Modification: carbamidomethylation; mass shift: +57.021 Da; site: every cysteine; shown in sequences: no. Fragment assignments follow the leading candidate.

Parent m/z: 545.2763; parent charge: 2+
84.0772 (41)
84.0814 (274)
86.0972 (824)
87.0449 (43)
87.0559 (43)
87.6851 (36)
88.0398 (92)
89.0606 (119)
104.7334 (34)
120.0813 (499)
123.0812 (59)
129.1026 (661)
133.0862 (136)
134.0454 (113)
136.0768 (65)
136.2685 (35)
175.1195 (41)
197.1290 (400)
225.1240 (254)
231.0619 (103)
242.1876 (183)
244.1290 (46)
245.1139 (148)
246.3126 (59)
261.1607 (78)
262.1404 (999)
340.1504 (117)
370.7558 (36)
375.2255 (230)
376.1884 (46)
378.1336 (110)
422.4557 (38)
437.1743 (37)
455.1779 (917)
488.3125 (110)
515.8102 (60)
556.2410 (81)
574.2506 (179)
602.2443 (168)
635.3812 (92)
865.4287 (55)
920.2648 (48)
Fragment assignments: y1 +D at 134.05 | y2 +K at 262.14 | y3 +I at 375.23 | y4 +L at 488.31 | y5 +F at 635.38 | y7 +DD at 865.43 | b2 +[-17.0265]-QL at 225.12 | b3 +D at 340.15 | b4 +D at 455.18 | b5 +F at 602.24 | y2-H2O at 244.13 | y2-NH3 at 245.11 | b4-H2O at 437.17 | a2 at 197.13 | a5 at 574.25 | DD internal at 231.06 | IK internal at 242.19 | FL internal at 261.16 | DFL internal at 376.19 | DDF internal at 378.13 | Imm-K-NH3 at 84.08 | Imm-L/I at 86.10 | Imm-D at 88.04 | Imm-F at 120.08
Candidate: [-17.0265]-QLDDFLIKD - secure
Calculated mass: 1088.5390 Da
Precursor mass error: -0.9 ppm
Cleavages seen: 7 of 8
Taxon: Enterobacter cloacae
Observed mass: 1088.538 Da
Residues the ladder does not order: Q1-L2

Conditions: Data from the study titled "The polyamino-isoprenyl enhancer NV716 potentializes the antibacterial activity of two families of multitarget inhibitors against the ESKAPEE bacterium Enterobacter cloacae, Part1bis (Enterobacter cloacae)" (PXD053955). Organism(s): Enterobacter cloacae. Experimental condition: strain: ATCC 23355; material: cell lysate; extract: streptavidin enrichment of click-labelled proteins. Enzyme used for proteolysis: trypsin. Mass spectrometer: Q Exactive Plus. The software merged each recognised isotope cluster into one peak at charge 1.